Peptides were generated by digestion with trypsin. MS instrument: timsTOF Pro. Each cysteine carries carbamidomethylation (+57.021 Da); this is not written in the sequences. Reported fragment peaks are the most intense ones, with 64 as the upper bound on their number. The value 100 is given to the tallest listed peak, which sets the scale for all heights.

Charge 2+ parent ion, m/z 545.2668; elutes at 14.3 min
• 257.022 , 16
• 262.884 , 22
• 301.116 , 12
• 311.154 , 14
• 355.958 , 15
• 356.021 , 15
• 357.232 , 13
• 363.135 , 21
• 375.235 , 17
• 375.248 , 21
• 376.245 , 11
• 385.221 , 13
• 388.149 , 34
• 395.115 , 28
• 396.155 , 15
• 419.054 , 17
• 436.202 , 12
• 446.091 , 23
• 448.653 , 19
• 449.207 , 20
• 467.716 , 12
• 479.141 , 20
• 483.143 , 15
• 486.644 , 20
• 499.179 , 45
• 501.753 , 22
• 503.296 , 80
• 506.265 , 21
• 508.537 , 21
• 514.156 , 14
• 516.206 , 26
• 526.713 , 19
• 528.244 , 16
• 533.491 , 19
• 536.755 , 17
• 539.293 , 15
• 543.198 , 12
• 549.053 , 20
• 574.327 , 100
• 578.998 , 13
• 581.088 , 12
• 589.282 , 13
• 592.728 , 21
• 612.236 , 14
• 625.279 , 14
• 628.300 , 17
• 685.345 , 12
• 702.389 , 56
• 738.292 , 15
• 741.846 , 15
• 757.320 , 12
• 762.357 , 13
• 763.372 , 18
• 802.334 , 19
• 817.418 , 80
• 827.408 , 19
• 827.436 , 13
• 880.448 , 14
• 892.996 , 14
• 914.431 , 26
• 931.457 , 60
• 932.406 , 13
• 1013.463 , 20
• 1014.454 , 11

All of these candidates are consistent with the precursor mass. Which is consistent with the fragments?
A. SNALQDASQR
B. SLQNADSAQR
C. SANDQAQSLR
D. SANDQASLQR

Option C.

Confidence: 0.99
Peak labels:
301.12  AND internal
375.24  y3
388.15  b4
499.18  b5-NH3
501.75  y9²⁺
503.30  y4
516.21  b5
536.76  precursor-NH3²⁺
574.33  y5
702.39  y6
802.33  b8
817.42  y7
914.43  y8-NH3
931.46  y8